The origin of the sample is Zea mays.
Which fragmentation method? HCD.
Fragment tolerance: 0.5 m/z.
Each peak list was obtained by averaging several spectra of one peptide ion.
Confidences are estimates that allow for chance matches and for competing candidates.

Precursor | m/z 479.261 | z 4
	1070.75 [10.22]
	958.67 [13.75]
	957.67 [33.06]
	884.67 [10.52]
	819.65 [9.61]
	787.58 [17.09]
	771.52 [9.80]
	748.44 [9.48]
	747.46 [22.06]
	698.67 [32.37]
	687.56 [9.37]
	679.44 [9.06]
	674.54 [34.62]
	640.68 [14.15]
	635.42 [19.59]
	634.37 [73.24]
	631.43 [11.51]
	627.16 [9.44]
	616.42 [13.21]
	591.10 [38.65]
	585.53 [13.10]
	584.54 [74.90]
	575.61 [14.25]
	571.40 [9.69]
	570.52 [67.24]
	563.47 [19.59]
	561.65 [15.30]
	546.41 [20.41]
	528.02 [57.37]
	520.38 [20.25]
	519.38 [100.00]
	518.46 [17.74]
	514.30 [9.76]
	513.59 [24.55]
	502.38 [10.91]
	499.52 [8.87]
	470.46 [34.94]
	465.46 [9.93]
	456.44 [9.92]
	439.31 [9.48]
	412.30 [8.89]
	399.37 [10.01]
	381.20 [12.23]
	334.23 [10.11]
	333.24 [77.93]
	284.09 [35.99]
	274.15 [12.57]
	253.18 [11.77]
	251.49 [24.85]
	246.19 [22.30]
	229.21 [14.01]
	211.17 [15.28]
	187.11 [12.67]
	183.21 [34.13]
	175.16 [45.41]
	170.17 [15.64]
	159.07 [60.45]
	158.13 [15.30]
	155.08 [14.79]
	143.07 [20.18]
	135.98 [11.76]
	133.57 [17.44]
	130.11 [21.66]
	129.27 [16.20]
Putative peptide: LREFKPGEPILDWSAR
Reliability: 0.99
Matched intensity: 55% | Cleavages seen: 12 of 15 | Stretches of unproven order: L1-R2, G7-P9
Peak assignments: 175.16 = y1 +R, 246.19 = y2 +A, 333.24 = y3 +S, 519.38 = y4 +W, 634.37 = y5 +D, 747.46 = y6 +L, 135.98 = b2++ +LR, 399.37 = b3 +E, 546.41 = b4 +F, 674.54 = b5 +K, 771.52 = b6 +P, 528.02 = b9++ +GEP, 584.54 = b10++ +I, 698.67 = b12++ +LD, 158.13 = y1-NH3, 229.21 = y2-NH3, 575.61 = b10-H2O++, 470.46 = b8-H2O++ or y8-H2O++, 957.67 = y8 or b8, 159.07 = imm. W, 520.38 = y4 13C, 635.42 = y5 13C, 748.44 = y6 13C